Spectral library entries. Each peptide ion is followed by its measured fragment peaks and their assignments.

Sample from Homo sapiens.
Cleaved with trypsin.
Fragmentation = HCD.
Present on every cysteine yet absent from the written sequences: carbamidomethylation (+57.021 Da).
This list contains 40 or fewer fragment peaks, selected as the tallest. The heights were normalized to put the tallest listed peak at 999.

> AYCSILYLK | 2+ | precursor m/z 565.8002
MZ 84.081, rel 98, assignment imm K-NH3
MZ 86.097, rel 407, assignment imm L/I
MZ 87.056, rel 39
MZ 110.072, rel 127
MZ 120.081, rel 354
MZ 129.103, rel 341, assignment y1-H2O
MZ 130.086, rel 116, assignment y1-NH3
MZ 133.043, rel 355, assignment imm C(cam)
MZ 136.076, rel 719, assignment imm Y
MZ 147.113, rel 372, assignment y1
MZ 155.082, rel 37
MZ 157.097, rel 36
MZ 201.124, rel 35, assignment internal SI
MZ 207.113, rel 999, assignment a2
MZ 235.107, rel 182, assignment b2
MZ 260.197, rel 120, assignment y2
MZ 294.181, rel 151
MZ 361.154, rel 45, assignment internal CSI
MZ 391.197, rel 51
MZ 408.225, rel 135
MZ 422.237, rel 37
MZ 423.261, rel 145, assignment y3
MZ 448.750, rel 124, assignment y7++
MZ 451.785, rel 35
MZ 474.236, rel 36, assignment internal CSIL
MZ 527.294, rel 512
MZ 536.342, rel 102, assignment y4
MZ 544.319, rel 170
MZ 548.416, rel 396
MZ 557.310, rel 185
MZ 604.345, rel 308
MZ 649.425, rel 45, assignment y5
MZ 723.418, rel 178
MZ 736.458, rel 351, assignment y6
MZ 764.372, rel 37
MZ 806.482, rel 39
MZ 837.455, rel 180
MZ 896.490, rel 520, assignment y7
MZ 984.526, rel 37
MZ 985.522, rel 42
Estimated confidence: 0.99